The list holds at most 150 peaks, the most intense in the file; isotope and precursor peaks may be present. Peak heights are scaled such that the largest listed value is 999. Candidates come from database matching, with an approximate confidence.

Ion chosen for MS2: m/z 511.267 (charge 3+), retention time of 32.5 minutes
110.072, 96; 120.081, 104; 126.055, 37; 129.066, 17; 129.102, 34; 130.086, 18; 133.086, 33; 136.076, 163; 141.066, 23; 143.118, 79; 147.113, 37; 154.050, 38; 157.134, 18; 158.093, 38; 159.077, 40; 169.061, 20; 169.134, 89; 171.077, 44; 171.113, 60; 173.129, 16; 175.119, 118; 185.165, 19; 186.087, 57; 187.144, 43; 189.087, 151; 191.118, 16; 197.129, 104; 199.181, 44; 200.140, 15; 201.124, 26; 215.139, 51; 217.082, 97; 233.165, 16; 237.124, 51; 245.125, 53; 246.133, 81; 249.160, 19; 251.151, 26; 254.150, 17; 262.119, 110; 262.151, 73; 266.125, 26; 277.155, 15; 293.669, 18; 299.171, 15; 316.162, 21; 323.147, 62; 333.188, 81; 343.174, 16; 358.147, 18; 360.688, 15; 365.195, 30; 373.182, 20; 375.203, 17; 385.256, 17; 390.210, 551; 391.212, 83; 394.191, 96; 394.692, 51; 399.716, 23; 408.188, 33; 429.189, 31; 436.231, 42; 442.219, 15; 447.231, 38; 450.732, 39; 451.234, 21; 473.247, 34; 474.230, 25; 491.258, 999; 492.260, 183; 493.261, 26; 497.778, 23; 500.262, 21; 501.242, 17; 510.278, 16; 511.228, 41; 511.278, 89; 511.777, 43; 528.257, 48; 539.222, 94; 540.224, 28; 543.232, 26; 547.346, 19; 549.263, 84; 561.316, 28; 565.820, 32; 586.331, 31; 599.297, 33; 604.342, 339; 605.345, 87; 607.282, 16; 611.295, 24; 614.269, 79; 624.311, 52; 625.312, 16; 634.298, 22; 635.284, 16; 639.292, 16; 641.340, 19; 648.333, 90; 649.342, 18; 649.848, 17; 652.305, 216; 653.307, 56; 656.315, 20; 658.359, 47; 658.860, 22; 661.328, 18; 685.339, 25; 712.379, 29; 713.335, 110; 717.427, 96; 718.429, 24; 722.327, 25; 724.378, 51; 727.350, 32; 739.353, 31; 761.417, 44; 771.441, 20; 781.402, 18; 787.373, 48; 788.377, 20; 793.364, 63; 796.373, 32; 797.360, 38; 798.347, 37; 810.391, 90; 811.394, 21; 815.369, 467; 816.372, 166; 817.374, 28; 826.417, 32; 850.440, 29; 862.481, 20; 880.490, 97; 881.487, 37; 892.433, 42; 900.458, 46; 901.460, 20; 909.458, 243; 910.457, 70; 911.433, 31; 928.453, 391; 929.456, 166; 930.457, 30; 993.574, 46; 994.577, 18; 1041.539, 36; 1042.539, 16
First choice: SEANHLYIITGASR
Probability correct: 0.99
Could also be: none close
Mods: none; Bonds covered: 11 of 13; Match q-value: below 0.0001; Taxon: Cupriavidus necator; Order not fixed by the main ion series: S1-E2, A3-N4
Labelled peaks: immonium H (110.072), int(GA) (129.066), immonium Y (136.076), int(TG-H2O) (141.066), y1-NH3 (158.093), int(TG) (159.077), y1 (175.119), int(AN) (186.087), int(IT-CO) (187.144), a2 (189.087), int(IT-H2O) (197.129), int(IT) (215.139), b2 (217.082), y2-NH3 (245.125), y5^2 (246.133), int(LY-CO) (249.160), int(HL) (251.151), y2 (262.151), int(LY) (277.155), y6-H2O^2 (293.669), y3-NH3 (316.162), int(ANH) (323.147), y3 (333.188), int(NHL) (365.195), y4-NH3 (373.182), y4 (390.210), y4 13C (391.212), b7^2 (408.188), int(ANHL) (436.231), y5-H2O (473.247), y5-NH3 (474.230), y5 (491.258), y5 13C (492.260), y5 13C2 (493.261), a5 (511.228), int(NHLY) (528.257), b5 (539.222), b5 13C (540.224), y10^2 (565.820), y6-H2O (586.331), y6 (604.342), y6 13C (605.345), a6 (624.311), a6 13C (625.312), b6-H2O (634.298), b6-NH3 (635.284), b6 (652.305), b6 13C (653.307), y12^2 (658.359), y12^2 13C (658.860), y7 (717.427), y7 13C (718.429), a7 (787.373), a7 13C (788.377), b7-H2O (797.360), b7-NH3 (798.347), b7 (815.369), b7 13C (816.372), b7 13C2 (817.374), y8-H2O (862.481), y8 (880.490), y8 13C (881.487), a8 (900.458), a8 13C (901.460), b8-NH3 (911.433), b8 (928.453), b8 13C (929.456), b8 13C2 (930.457), y9 (993.574), y9 13C (994.577), b9 (1041.539), b9 13C (1042.539)

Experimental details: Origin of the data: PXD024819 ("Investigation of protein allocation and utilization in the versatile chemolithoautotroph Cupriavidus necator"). Sampled organism(s): Cupriavidus necator H16. Sample details: strain: H16 (DSM 428); genome: GCA_000009285.2; material: whole cells; setting: chemostat steady state; medium: minimal medium, ammonium limitation (fructose carbon source); dilution rate: 0.25 per hour. Digestion was done with trypsin. Instrument: Q Exactive HF (fragmentation by HCD).